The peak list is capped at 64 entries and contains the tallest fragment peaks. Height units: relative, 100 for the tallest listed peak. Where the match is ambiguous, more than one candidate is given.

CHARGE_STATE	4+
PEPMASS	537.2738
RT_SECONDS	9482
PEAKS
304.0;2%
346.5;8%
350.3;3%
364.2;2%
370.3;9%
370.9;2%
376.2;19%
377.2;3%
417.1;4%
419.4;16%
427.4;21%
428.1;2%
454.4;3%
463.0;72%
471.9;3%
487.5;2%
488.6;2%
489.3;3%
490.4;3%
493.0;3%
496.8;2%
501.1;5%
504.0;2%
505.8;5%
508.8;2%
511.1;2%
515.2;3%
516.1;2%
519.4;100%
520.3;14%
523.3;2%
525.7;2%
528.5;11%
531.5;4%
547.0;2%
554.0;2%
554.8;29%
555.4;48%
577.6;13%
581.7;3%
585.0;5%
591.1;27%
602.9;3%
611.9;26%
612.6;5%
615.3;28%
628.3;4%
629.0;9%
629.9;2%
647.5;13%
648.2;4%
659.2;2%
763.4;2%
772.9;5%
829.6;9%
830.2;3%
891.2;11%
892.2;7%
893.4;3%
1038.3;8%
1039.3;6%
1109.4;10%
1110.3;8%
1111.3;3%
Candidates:
- DGMLDDDEFALANHLIK[+229.1629] (prob. 99%)
Share of listed intensity explained: 67% | Bond coverage: 10 of 16 | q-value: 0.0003 | Protein: EH domain-containing protein 3 (EHD3, Q9NZN3) | Precursor neutral mass: 2145.066 Da | Order not shown by the fragments: D1-M3, D5-E8, N13-H14
Ions assigned:
519.4  y7²⁺ or b9²⁺
463.0  y6²⁺
554.8  y8²⁺
615.3  y14³⁺
611.9  b11²⁺
427.4  y5²⁺
376.2  y1
419.4  y9³⁺
647.5  b12²⁺
577.6  y13³⁺
891.2  b8
1109.4  b10
829.6  b15²⁺
370.3  y4²⁺ or y8³⁺
1038.3  b9
1110.3  b10+i
892.2  b8+i
1039.3  b9+i
772.9  b14²⁺
628.3  y9²⁺
417.1  b4
377.2  y1+i
489.3  y2
304.0  b3

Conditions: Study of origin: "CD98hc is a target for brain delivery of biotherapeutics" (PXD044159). The sample material stems from Homo sapiens. Protein digestion was performed with trypsin. MS2 spectra: CID, acquired on Orbitrap Fusion. Fragment tolerance: 0.5 m/z.